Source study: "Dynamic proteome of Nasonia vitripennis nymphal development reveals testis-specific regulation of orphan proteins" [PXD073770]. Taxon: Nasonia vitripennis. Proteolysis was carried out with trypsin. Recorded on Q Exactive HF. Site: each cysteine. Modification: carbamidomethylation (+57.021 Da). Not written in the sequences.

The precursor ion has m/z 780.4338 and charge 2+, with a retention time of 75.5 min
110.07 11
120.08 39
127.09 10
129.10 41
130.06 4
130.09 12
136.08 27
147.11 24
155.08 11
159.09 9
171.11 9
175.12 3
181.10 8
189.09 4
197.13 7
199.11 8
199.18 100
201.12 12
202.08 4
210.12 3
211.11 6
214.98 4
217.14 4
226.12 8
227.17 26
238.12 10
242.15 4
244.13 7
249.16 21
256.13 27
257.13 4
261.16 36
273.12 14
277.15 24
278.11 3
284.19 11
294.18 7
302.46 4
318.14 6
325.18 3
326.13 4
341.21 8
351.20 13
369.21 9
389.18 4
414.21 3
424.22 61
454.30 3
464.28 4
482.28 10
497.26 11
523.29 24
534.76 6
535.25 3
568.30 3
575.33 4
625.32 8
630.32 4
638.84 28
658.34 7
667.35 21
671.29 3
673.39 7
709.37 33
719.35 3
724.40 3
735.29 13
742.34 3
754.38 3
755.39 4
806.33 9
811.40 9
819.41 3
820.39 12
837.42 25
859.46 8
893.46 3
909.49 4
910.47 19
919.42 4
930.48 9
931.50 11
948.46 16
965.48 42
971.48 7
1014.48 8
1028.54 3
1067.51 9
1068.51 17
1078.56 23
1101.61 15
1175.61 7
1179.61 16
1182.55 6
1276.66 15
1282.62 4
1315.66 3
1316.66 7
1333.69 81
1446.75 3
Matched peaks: {"147.11": "y1+", "261.16": "y2+", "424.22": "y3+", "523.29": "y4+", "709.37": "y5+", "837.42": "y6+", "965.48": "y7+", "1078.56": "y8+", "1179.61": "y9+", "1276.66": "y10+", "638.84": "y10++", "1333.69": "y11+", "667.35": "y11++", "227.17": "b2+", "284.19": "b3+", "129.10": "y1-H2O+", "130.09": "y1-NH3+", "244.13": "y2-NH3+", "820.39": "y6-NH3+", "948.46": "y7-NH3+", "630.32": "y10-NH3++", "1316.66": "y11-NH3+", "658.34": "y11-H2O++", "464.28": "b5-H2O+", "199.18": "a2+", "127.09": "GP-CO internal", "155.08": "GP internal", "171.11": "IG internal", "181.10": "PT-H2O internal", "199.11": "PT internal", "238.12": "GPT-H2O internal", "242.15": "LQ internal", "256.13": "GPT internal", "257.13": "QQ internal", "278.11": "YN internal", "369.21": "IGPT internal", "414.21": "QWV internal", "754.38": "PTLQQW internal", "136.08": "imm(Y)", "159.09": "imm(W)"}
Sequence: IIGPTLQQWVYNK (99%)
PTMs: none; Molecular formula: C74H114N18O19; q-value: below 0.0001; Protein match: Cytochrome b-c1 complex subunit 7 (100113761, A0A7M7QTR4); Neutral mass: 1558.853 Da; Stretches of unproven order: none